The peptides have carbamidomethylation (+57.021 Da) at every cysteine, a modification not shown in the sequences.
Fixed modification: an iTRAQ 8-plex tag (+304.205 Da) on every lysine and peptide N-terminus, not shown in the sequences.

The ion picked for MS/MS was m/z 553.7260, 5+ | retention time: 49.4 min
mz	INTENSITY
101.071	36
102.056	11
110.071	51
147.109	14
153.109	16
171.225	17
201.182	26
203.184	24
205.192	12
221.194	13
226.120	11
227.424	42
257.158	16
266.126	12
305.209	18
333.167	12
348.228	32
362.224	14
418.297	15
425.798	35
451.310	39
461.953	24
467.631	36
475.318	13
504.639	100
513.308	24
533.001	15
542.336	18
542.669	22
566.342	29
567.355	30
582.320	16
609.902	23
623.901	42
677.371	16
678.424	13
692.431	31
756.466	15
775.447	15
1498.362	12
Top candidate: LKPEGLHQLLEGFQDK (prob. 0.99)
PTMs: only the fixed ones | Mass error: -4.2 ppm | Explained intensity: 55% | Protein's organism: Capra hircus | Order not fixed by the main ion series: P3-G5, L10-Q14
Assigned peaks: 101.071: immonium Q; 102.056: immonium E; 110.071: immonium H; 305.209: whole tag; 418.297: b1; 425.798: b2^2; 451.310: y1; 461.953: b7^3; 504.639: b8^3; 542.336: b9^3; 542.669: b9^3 iso1; 566.342: y2; 567.355: b5^2; 623.901: b6^2; 677.371: y3-NH3; 692.431: b7^2; 756.466: b8^2

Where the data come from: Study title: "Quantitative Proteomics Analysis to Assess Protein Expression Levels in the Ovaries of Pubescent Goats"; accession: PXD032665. Sample source (organism): Capra hircus. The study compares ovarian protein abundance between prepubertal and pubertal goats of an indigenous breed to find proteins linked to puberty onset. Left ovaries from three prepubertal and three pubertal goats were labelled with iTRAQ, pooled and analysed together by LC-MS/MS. Recorded for this sample: strain: Anhui white goat; material: ovary; itraq mix: prepubertal and pubertal ovaries. Digest: trypsin. Acquisition instrument: Q Exactive HF.